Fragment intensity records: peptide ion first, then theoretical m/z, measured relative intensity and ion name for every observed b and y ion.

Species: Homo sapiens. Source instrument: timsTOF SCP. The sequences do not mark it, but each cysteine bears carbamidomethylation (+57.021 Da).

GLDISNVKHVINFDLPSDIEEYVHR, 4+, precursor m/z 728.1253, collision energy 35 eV
286.140 41 b3
287.658 23 y4^2
312.178 55 y2
352.180 21 y5^2
399.224 25 b4
411.246 35 y3
414.235 17 b8^2
416.701 32 y6^2
473.243 38 y7^2
482.764 32 b9^2
486.256 24 b5
530.757 15 y8^2
532.298 51 b10^2
574.273 17 y9^2
574.310 79 y4
588.840 20 b11^2
600.299 7 b6
622.799 75 y10^2
645.862 15 b12^2
679.341 21 y11^2
699.367 6 b7
703.352 30 y5
719.396 23 b13^2
736.854 11 y12^2
776.910 27 b14^2
810.389 8 y13^2
827.462 20 b8
832.395 100 y6
833.452 18 b15^2
867.410 15 y14^2
881.978 27 b16^2
925.494 20 b17^2
945.479 24 y7
964.521 16 b9
983.007 26 b18^2
1039.549 18 b19^2
1042.016 18 y17^2
1060.506 21 y8
1063.589 16 b10
1104.071 20 b20^2
1106.063 13 y18^2
1147.538 19 y9
1155.598 3 y19^2
1176.674 14 b11
1244.591 29 y10

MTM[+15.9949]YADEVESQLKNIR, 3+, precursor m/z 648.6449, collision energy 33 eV
233.095 70 b2
288.203 41 y2
322.216 36 y5^2
380.131 71 b3
386.245 60 y6^2
402.246 70 y3
429.761 66 y7^2
494.283 55 y8^2
530.341 55 y4
543.194 18 b4
543.817 97 y9^2
608.338 97 y10^2
614.231 23 b5
643.425 58 y5
665.852 86 y11^2
701.370 68 y12^2
771.484 21 y6
782.902 100 y13^2
856.420 48 y14^2
858.301 16 b7
858.516 60 y7
906.943 22 y15^2
987.558 18 y8
1330.696 50 y11

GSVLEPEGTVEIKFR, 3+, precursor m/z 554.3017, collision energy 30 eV
322.187 32 y2
357.213 6 b4
450.282 47 y3
475.277 68 y8^2
486.256 7 b5
563.366 58 y4
583.309 49 b6
588.325 100 y10^2
791.477 41 y6
892.525 64 y7
1078.589 7 y9

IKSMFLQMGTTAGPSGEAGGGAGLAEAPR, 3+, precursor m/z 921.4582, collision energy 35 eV
272.172 12 y2
343.209 100 y3
460.259 23 b4
472.251 15 y4
478.251 42 y11^2
513.770 37 y12^2
543.289 35 y5
569.293 48 b10^2
578.291 62 y13^2
607.327 29 b5
655.336 37 b12^2
656.373 37 y6
683.846 47 b13^2
698.844 67 y16^2
713.394 41 y7
720.411 47 b6
727.355 62 y17^2
732.373 39 b14^2
762.874 36 y18^2
775.889 33 b15^2
784.431 48 y8
804.400 32 b16^2
813.398 44 y19^2
841.453 31 y9
848.470 6 b7
863.921 36 y20^2
868.921 45 b17^2
892.432 45 y21^2
898.474 59 y10
904.440 29 b18^2
932.950 34 b19^2
955.496 78 y11
957.952 44 y22^2
961.461 34 b20^2
979.510 7 b8
1021.982 33 y23^2
1026.533 44 y12
1036.532 34 b9
1110.543 59 b24^2
1155.575 26 y13
1212.597 7 y14
1238.627 31 b11
1309.664 32 b12